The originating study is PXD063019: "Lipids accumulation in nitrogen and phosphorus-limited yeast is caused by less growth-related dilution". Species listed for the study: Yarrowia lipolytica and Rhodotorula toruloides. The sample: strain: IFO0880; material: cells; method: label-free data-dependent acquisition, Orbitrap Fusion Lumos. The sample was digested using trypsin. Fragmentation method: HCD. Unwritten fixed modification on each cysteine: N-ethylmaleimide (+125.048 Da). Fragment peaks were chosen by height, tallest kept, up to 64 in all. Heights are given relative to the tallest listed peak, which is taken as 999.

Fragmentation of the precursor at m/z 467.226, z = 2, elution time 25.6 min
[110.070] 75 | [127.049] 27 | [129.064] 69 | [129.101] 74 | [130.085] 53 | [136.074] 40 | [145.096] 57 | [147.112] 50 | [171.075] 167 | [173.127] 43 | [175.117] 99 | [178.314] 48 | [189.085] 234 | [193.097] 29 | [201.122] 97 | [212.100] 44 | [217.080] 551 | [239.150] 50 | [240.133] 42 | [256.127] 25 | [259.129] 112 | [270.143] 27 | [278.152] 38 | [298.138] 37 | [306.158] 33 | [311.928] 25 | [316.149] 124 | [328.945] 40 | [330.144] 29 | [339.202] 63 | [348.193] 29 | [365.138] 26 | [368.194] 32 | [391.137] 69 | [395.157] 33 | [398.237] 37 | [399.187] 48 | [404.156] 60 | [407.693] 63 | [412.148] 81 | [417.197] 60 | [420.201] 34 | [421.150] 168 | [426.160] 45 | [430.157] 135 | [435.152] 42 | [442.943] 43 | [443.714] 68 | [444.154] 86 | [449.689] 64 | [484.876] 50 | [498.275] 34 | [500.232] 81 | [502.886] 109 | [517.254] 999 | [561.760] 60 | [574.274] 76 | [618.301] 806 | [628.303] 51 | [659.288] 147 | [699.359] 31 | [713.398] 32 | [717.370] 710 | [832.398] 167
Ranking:
- TDVTPNMR - 0.99
Calculated mass: 932.4386 Da | Share of listed intensity explained: 63% | Backbone bonds with an ion: 7 of 7 | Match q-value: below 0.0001 | Precursor neutral mass: 932.437 Da | Cleavage: one end was not made by the enzyme | Residues whose order the peaks leave open: none
Fragment ions: 173.13 = internal-VT-CO | 175.12 = y1 | 189.09 = a2 | 201.12 = internal-VT | 212.10 = internal-PN | 217.08 = b2 | 259.13 = y4^2 | 298.14 = b3-H2O | 306.16 = y2 | 316.15 = b3 | 399.19 = b4-H2O | 407.69 = y7-H2O^2 | 417.20 = b4 | 420.20 = y3 | 500.23 = y4-NH3 | 517.25 = y4 | 618.30 = y5 | 699.36 = y6-H2O | 717.37 = y6 | 832.40 = y7